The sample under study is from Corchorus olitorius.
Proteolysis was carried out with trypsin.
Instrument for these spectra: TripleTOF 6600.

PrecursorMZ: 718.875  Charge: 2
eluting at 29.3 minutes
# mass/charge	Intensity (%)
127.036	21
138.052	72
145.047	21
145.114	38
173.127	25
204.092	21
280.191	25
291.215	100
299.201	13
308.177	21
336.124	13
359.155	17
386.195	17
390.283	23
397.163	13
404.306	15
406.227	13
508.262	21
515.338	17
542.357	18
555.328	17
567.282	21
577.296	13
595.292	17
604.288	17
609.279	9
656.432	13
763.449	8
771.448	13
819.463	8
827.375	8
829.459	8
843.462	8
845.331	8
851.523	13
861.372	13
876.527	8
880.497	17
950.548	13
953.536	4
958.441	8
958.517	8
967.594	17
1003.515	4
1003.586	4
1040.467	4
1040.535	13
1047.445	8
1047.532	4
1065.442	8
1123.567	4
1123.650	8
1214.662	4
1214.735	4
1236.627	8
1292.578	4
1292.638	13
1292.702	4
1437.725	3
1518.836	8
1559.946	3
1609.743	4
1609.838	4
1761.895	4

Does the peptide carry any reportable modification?
The answer is yes: an iTRAQ 4-plex tag on the N-terminus and an iTRAQ 4-plex tag on K9.

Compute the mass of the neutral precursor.
The calculation (m/z − 1.00728) × 2 returns 1435.735 Da.

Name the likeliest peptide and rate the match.
[+144.1021]-YAESHEWVK[+144.1021], probability 0.99

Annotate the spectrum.
291.215: y1, 308.177: b1, 390.283: y2, 508.262: b3, 595.292: b4, 861.372: b6, 1040.535: y7-18, 1047.445: b7

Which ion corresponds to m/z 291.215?
The peak at m/z 291.215 is assigned to y1, which represents the last residue (K), charge 1+.

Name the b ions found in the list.
b1, b3, b4, b6 and b7.

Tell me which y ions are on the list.
y1 and y2.